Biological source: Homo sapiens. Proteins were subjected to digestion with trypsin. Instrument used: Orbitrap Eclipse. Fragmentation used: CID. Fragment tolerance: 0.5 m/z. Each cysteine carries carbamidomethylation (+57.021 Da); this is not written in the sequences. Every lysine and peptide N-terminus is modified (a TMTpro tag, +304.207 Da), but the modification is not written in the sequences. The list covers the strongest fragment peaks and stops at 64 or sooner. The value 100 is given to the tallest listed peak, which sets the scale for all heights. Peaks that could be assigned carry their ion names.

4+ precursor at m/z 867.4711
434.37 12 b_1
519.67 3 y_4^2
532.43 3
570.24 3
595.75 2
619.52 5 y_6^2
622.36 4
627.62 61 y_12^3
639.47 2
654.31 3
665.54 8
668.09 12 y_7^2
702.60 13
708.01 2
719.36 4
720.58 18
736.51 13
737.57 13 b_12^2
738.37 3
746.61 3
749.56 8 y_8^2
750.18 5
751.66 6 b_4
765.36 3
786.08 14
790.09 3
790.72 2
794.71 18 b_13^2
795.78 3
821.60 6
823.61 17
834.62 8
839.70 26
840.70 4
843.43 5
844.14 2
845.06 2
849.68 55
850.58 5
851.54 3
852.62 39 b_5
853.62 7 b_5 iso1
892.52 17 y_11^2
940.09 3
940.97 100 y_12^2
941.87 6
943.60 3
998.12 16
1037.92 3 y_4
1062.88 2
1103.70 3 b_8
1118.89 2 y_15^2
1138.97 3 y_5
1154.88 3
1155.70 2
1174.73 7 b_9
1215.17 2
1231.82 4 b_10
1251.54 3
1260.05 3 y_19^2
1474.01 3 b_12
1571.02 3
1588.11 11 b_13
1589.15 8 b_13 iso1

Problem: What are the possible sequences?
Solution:
1. EPGYTPPGAGNQNPPGMYPVTGPKK: almost certain, 99%